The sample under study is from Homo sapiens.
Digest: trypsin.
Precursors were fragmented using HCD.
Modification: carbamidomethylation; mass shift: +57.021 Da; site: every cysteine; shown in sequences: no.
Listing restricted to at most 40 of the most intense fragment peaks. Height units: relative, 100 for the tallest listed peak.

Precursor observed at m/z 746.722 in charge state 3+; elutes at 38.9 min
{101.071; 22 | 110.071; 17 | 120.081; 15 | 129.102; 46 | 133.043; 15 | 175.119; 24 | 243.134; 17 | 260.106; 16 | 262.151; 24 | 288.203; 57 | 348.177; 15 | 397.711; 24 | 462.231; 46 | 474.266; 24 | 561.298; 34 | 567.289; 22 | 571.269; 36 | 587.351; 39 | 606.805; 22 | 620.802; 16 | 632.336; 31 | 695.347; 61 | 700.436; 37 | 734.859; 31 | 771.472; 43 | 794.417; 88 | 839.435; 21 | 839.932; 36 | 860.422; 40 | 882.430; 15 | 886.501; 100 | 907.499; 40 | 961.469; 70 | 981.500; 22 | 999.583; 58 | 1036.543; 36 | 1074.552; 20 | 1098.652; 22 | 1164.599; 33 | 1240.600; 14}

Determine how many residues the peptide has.
20 residues in total.

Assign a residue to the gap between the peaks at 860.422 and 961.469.
The residue mass of threonine (T) is 101.048, which matches the gap of 101.047.

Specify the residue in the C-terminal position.
R (arginine).

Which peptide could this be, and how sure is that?
[Gln->pyro-Glu]-QREAVQVLEQLTNNAVAESR - confident

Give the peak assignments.
101.071 [immonium Q], 175.119 [y1], 243.134 [int(LE)], 262.151 [y2], 348.177 [b6(2+)], 397.711 [b7(2+)], 462.231 [y4], 561.298 [y5], 567.289 [b5], 632.336 [y6], 695.347 [b6], 794.417 [b7], 839.435 [b15(2+)], 839.932 [b15(2+) isotope], 860.422 [y8], 907.499 [b8], 961.469 [y9], 1036.543 [b9], 1074.552 [y10], 1164.599 [b10]

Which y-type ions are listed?
y1, y2, y4, y5, y6, y8, y9 and y10.

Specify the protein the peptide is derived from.
Intraflagellar transport protein 122 homolog (IFT122, Q9HBG6), residues 891 to 910.

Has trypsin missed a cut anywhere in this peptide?
It contains 1, located after R2.